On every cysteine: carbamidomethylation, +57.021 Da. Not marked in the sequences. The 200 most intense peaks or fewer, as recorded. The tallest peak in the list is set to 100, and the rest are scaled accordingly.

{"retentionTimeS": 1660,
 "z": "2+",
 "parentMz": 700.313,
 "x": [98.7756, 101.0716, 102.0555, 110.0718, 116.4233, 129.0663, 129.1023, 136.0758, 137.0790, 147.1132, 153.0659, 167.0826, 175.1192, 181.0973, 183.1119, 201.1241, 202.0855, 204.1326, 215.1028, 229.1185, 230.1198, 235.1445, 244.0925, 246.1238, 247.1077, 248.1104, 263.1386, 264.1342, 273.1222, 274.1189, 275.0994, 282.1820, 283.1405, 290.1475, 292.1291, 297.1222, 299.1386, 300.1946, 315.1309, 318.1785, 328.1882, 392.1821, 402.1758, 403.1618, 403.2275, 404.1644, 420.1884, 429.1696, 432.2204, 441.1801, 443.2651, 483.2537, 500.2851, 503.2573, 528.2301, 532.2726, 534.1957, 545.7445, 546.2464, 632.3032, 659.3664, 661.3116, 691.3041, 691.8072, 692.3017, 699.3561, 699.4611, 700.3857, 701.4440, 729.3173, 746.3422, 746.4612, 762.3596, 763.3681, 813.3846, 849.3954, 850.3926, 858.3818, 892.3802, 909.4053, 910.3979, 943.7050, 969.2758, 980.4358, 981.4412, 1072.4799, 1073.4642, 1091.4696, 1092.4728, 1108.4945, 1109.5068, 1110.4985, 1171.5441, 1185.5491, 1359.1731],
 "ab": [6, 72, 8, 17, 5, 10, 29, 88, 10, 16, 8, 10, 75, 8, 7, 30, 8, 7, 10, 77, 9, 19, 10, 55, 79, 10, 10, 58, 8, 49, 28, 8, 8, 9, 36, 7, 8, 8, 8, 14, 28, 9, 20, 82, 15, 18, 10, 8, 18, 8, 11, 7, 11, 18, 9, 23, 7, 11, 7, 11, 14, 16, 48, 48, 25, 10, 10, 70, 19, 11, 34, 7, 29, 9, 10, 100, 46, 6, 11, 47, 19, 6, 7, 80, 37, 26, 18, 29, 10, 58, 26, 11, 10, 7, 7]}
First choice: QYQMSTEEIDR - 99%
Modifications: none; Formula: C57H90N16O23S; Calculated monoisotopic mass: 1398.6085 Da; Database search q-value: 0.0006; Neutral mass: 1398.611 Da; Peptide ends: one end was not made by the enzyme
Peaks accounted for: 849.3954: y_7, 136.0758: immonium Y, 403.1618: b_3-NH3, 980.4358: y_8, 229.1185: internal ID, 175.1192: y_1, 101.0716: a_1, 264.1342: a_2, 1108.4945: y_9, 274.1189: b_2-H2O, 691.8072: prec-H2O^2 isotope, 691.3041: prec-H2O^2, 850.3926: y_7 isotope, 981.4412: y_8 isotope, 292.1291: b_2, 201.1241: internal ID-CO, 762.3596: y_6, 1091.4696: y_9-NH3, 275.0994: b_2-NH3, 1109.5068: y_9 isotope, 532.2726: y_4, 402.1758: b_3-H2O, 404.1644: b_3-NH3 isotope, 661.3116: y_5, 403.2275: y_3, 545.7445: y_9-H2O^2, 137.0790: immonium Y isotope, 420.1884: b_3, 1092.4728: y_9-NH3 isotope, 763.3681: y_6 isotope, 290.1475: y_2, 230.1198: internal ID isotope, 102.0555: immonium E, 273.1222: y_2-NH3, 546.2464: y_9-H2O^2 isotope

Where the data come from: The peptides result from digestion with trypsin. Fragmentation type: HCD.